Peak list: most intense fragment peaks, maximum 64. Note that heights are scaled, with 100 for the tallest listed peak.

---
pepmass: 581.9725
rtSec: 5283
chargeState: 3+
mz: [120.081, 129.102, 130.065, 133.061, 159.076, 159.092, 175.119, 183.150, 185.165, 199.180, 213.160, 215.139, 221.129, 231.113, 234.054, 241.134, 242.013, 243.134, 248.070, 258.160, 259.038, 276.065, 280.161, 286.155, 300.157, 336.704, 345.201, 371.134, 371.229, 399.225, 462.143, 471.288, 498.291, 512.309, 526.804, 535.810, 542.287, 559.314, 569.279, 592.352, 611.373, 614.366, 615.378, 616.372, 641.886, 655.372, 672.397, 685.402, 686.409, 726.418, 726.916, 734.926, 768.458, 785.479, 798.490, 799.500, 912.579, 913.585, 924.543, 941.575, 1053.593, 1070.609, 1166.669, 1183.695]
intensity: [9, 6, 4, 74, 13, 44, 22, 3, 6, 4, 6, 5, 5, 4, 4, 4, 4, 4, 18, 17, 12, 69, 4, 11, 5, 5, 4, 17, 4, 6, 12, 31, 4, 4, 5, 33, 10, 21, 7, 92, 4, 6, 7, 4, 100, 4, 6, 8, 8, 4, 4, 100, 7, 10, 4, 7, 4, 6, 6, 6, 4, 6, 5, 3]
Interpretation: DC[Carbamidomethyl]WVLEGVIIPMRR
ID confidence: confident, 99%
PTMs: carbamidomethylation on C2
Precursor mass error: -0.2 ppm
Matched intensity: 74%
Bond coverage: 9 of 13
Explained peaks: 159.09: imm W; 175.12: y1; 185.17: int VL-CO; 213.16: int VL; 215.14: int LE-CO; 243.13: int LE; 248.07: a2; 258.16: int WV-CO; 276.07: b2; 280.16: y4²⁺; 286.16: int WV; 300.16: int LEG; 336.70: y5²⁺; 399.23: int VLEG; 462.14: b3; 471.29: y8²⁺; 526.80: y9-H2O²⁺; 535.81: y9²⁺; 542.29: y4-NH3; 559.31: y4; 592.35: y10²⁺; 641.89: y11²⁺; 655.37: y5-NH3; 672.40: y5; 726.42: y12-NH3²⁺; 726.92: y12-NH3²⁺+i; 734.93: y12²⁺; 768.46: y6-NH3; 785.48: y6; 924.54: y8-NH3; 941.58: y8; 1053.59: y9-NH3; 1070.61: y9; 1166.67: y10-NH3; 1183.70: y10

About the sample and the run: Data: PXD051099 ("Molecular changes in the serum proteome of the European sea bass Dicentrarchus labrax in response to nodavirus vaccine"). The biological source of the sample is Dicentrarchus labrax. Conditions of this sample: material: blood serum. Digest: trypsin. Spectrometer: Orbitrap Exploris 480.